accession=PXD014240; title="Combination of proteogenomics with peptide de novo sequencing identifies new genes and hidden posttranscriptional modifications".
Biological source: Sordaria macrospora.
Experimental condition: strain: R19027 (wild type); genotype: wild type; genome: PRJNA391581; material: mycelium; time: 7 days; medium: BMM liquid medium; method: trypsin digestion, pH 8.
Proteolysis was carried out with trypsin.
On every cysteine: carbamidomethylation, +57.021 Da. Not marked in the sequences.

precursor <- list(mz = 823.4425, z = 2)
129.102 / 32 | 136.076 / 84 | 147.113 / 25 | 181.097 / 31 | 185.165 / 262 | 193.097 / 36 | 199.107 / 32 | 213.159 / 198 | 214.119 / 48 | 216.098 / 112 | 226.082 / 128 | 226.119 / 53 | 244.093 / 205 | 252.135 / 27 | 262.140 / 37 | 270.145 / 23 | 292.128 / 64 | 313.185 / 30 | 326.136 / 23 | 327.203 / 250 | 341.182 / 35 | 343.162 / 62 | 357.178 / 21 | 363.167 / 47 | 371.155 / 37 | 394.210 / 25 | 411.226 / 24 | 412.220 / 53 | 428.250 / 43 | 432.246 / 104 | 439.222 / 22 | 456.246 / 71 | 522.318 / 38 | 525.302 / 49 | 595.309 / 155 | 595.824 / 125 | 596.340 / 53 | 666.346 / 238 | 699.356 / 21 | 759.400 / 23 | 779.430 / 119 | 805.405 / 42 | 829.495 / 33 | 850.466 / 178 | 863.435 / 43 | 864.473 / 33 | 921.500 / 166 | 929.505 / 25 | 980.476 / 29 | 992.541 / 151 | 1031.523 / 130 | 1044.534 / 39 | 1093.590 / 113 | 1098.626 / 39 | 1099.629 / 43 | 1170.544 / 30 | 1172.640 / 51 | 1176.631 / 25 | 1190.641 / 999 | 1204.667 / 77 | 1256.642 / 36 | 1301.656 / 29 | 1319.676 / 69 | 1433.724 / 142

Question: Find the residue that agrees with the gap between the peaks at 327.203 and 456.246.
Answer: With a residue mass of 129.043, glutamate (E) matches the gap of 129.043.

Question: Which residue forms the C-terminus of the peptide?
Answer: Residue: lysine (K).

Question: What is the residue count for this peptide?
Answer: 16 residues in total.

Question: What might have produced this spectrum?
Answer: IVNEPTAAAIAYGLDK [high]

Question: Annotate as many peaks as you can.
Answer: 129.102 [y1-H2O], 136.076 [imm Y], 147.113 [y1], 181.097 [int. PT-H2O], 185.165 [a2], 199.107 [int. PT], 213.159 [b2], 214.119 [int. VN], 216.098 [int. NE-CO], 226.082 [int. NE-H2O], 244.093 [int. NE], 252.135 [int. PTA-H2O], 262.140 [y2], 270.145 [int. PTA], 292.128 [int. AYG], 327.203 [b3], 341.182 [int. PTAA], 343.162 [int. VNE], 412.220 [int. PTAAA], 428.250 [a4], 432.246 [y4], 439.222 [b4-NH3], 456.246 [b4], 525.302 [int. PTAAAI], 595.309 [y5], 595.824 [y12^2+], 666.346 [y6], 779.430 [y7], 850.466 [y8], 921.500 [y9], 992.541 [y10], 1093.590 [y11], 1172.640 [y12-H2O], 1190.641 [y12], 1319.676 [y13], 1433.724 [y14]

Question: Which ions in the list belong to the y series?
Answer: y1, y2, y4, y5, y6, y7, y8, y9, y10, y11, y12, y13 and y14.

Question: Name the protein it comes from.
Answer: Endoplasmic reticulum chaperone BiP (SMACR_06157, A0A8S8ZYZ2), residues 208 to 223.